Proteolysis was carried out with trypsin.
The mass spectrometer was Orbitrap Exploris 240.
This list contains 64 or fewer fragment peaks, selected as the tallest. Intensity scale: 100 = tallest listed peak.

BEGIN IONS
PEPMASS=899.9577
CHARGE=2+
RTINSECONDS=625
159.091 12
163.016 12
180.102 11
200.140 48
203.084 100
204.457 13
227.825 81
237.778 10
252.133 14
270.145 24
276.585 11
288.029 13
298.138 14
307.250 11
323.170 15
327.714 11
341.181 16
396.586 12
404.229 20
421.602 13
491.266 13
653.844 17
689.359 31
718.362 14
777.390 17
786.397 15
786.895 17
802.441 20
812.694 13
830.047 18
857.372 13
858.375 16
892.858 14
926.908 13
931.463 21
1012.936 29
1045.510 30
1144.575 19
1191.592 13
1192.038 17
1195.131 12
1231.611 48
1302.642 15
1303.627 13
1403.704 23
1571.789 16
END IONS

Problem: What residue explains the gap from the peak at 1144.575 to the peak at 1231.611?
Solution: A difference of 87.036 is observed; it matches serine (S), residue mass 87.032.

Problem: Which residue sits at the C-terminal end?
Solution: K, lysine.

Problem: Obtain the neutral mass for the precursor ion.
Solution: With 1.00728 as the proton mass, (m/z − 1.00728) × 2 = 1797.901 Da.

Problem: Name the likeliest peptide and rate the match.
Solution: NLPATASVNNVNAEAWK
Confidence: confident

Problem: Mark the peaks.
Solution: imm(W) (159.091) | a2 (200.140) | internal PAT-18 (252.133) | internal PAT (270.145) | internal PATA (341.181) | y3 (404.229) | y6 (718.362) | y15-18(2+) (777.390) | y15(2+) (786.397) | y15(2+) 13C (786.895) | y8 (931.463) | y9 (1045.510) | y10 (1144.575) | y11 (1231.611) | y12 (1302.642) | y13 (1403.704) | y15 (1571.789)

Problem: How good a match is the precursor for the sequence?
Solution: Theory gives m/z 899.9578; the error is then -0.1 ppm.

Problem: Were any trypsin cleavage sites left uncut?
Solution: The peptide contains none.

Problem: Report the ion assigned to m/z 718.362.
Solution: The signal at m/z 718.362 corresponds to y6, namely the last 6 residues (NAEAWK), charge 1+.

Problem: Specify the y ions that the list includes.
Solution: y3, y6, y8, y9, y10, y11, y12, y13 and y15.